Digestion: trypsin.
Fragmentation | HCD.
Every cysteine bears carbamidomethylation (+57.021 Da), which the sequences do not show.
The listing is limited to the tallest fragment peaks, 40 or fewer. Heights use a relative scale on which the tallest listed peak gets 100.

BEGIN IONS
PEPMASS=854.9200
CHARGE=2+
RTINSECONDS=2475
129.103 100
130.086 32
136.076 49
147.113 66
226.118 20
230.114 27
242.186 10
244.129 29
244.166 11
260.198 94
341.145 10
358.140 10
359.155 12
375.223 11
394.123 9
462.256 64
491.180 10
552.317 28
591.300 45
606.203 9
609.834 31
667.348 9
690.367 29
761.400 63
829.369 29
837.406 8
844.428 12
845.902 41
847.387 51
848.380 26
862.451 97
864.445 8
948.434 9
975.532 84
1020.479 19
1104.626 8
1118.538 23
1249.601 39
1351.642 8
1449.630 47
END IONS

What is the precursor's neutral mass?
Take the m/z, subtract 1.00728, multiply what remains by 2, and you get 1707.825 Da.

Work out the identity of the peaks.
129.103 = y1-H2O, 130.086 = y1-NH3, 136.076 = immonium Y, 147.113 = y1, 242.186 = y2-H2O, 244.129 = internal DK, 260.198 = y2, 358.140 = b3-H2O, 359.155 = internal DDK, 375.223 = y3, 394.123 = internal YDD, 462.256 = y4, 491.180 = b4, 552.317 = y10++, 591.300 = y5, 606.203 = b5, 609.834 = y11++, 667.348 = y12++, 690.367 = y6, 761.400 = y7, 829.369 = b7-H2O, 845.902 = precursor-H2O++, 847.387 = b7, 862.451 = y8, 948.434 = b8, 975.532 = y9, 1118.538 = b10, 1449.630 = b13

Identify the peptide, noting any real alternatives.
(-17.03)-QTYDDKLTAVESDLK
Probability correct: 99%

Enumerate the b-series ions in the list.
b4, b5, b7, b8, b10 and b13.

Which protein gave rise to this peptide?
Collectin-12 (COLEC12, Q5KU26), residues 77 to 91.

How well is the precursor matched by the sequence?
m/z calculated: 854.9174. Resulting error: +3.0 ppm.

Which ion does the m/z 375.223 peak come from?
The peak at m/z 375.223 comes from y3, that is, the last 3 residues (DLK), charge 1+.